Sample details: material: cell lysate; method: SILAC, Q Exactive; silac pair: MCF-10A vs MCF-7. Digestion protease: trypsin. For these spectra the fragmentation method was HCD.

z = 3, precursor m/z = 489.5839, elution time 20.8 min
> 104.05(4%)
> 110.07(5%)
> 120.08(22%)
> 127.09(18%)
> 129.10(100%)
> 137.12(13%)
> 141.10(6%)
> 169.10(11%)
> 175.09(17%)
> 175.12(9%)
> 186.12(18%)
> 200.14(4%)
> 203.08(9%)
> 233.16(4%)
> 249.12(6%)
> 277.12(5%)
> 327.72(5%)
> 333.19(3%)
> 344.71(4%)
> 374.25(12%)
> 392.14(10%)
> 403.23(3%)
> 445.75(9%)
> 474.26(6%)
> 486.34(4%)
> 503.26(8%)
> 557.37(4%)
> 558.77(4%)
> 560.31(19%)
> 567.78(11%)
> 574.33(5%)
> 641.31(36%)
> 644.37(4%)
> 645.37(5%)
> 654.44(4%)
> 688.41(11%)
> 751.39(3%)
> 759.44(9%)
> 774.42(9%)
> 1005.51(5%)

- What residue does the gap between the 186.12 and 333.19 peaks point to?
  The gap equals 147.07 and corresponds to phenylalanine (F), which has a residue mass of 147.07.

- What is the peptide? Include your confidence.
  1. GKFEDMAKADKAR (99%)

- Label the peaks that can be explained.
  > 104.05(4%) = imm M
> 110.07(5%) = none
> 120.08(22%) = imm F
> 127.09(18%) = none
> 129.10(100%) = none
> 137.12(13%) = none
> 141.10(6%) = none
> 169.10(11%) = b2-NH3+
> 175.09(17%) = internal MA-CO
> 175.12(9%) = y1+
> 186.12(18%) = b2+
> 200.14(4%) = internal AK
> 203.08(9%) = internal MA
> 233.16(4%) = none
> 249.12(6%) = internal FE-CO
> 277.12(5%) = internal FE
> 327.72(5%) = none
> 333.19(3%) = b3+
> 344.71(4%) = y6++
> 374.25(12%) = y3+
> 392.14(10%) = internal FED
> 403.23(3%) = none
> 445.75(9%) = y8++
> 474.26(6%) = none
> 486.34(4%) = none
> 503.26(8%) = y9++
> 557.37(4%) = none
> 558.77(4%) = y10-H2O++
> 560.31(19%) = y5+
> 567.78(11%) = y10++
> 574.33(5%) = none
> 641.31(36%) = y11++
> 644.37(4%) = none
> 645.37(5%) = none
> 654.44(4%) = none
> 688.41(11%) = y6+
> 751.39(3%) = none
> 759.44(9%) = y7+
> 774.42(9%) = none
> 1005.51(5%) = y9+

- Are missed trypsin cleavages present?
  3, C-terminal to K2, K8 and K11.